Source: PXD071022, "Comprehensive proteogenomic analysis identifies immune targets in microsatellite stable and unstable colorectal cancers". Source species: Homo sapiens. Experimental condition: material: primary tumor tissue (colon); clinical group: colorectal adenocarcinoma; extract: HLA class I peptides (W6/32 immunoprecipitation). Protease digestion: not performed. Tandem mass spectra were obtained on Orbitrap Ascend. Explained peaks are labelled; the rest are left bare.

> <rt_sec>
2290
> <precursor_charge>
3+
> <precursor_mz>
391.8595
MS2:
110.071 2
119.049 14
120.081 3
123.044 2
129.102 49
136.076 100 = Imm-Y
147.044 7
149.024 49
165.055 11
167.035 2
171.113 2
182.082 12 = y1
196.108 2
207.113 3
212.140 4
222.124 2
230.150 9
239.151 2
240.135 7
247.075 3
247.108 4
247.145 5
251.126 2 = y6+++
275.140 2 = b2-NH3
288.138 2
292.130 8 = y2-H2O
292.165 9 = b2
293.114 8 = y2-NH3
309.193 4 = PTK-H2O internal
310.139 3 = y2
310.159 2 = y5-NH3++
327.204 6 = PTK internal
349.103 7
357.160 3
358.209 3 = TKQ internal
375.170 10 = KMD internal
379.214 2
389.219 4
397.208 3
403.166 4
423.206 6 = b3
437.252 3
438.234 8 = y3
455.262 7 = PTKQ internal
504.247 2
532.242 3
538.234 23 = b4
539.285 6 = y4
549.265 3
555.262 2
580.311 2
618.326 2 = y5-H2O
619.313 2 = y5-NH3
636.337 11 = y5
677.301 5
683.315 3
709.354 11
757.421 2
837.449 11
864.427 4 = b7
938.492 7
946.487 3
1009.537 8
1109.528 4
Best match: YKMDPTKQY
ID confidence: 98%
Modified residues: none
Precursor mass error: +2.6 ppm
Matched intensity: 47%
Bond coverage: 7 of 8
From protein: Unconventional myosin-Id (MYO1D, O94832)
Precursor neutral mass: 1172.557 Da